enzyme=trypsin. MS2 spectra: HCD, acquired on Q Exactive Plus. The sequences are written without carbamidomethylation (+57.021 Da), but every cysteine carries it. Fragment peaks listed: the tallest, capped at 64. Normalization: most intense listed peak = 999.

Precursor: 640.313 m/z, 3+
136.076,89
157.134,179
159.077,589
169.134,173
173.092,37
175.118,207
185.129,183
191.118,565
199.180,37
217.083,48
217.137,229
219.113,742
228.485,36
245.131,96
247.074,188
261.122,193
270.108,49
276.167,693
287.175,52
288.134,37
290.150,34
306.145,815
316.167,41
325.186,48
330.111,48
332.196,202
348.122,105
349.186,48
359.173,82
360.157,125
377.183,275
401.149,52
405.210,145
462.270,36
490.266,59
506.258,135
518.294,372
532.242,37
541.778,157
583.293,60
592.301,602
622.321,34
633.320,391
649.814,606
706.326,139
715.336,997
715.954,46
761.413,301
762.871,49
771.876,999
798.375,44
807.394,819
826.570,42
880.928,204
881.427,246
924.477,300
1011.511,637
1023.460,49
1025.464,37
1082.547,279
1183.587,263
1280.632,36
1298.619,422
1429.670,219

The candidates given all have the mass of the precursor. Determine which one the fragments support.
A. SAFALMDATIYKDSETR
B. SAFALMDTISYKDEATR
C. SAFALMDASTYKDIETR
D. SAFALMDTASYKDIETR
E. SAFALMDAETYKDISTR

The answer is D, SAFALMDTASYKDIETR. Series b and y, matched ions: 18 for A, 17 for B, 20 for C, 24 for D and 15 for E.

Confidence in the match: 0.99
Fragment assignments:
y13^2	771.88
y12^2	715.34
y14^2	807.39
b3	306.15
internal AF	219.11
y2	276.17
y8	1011.51
y11^2	649.81
y10^2	592.30
b2	159.08
internal AF-CO	191.12
y11	1298.62
y5	633.32
y4	518.29
y6	761.41
y7	924.48
y9	1082.55
b4	377.18
y10	1183.59
y15^2+i	881.43
internal LM-CO	217.14
y12	1429.67
y1	175.12
y15^2	880.93
internal FAL	332.20
internal MD	247.07
internal AL	185.13
internal AL-CO	157.13
y9^2	541.78
y3	405.21
y12-H2O^2	706.33
y8^2	506.26
internal LMD	360.16
internal MDT	348.12
internal LM	245.13
Imm-Y	136.08
b4-H2O	359.17
y10-H2O^2	583.29
b5	490.27
y13-H2O^2	762.87
a4	349.19
internal DT	217.08
internal MDT-H2O	330.11
internal ALM	316.17
internal TA	173.09
b3-H2O	288.13
a5	462.27
internal AFA	290.15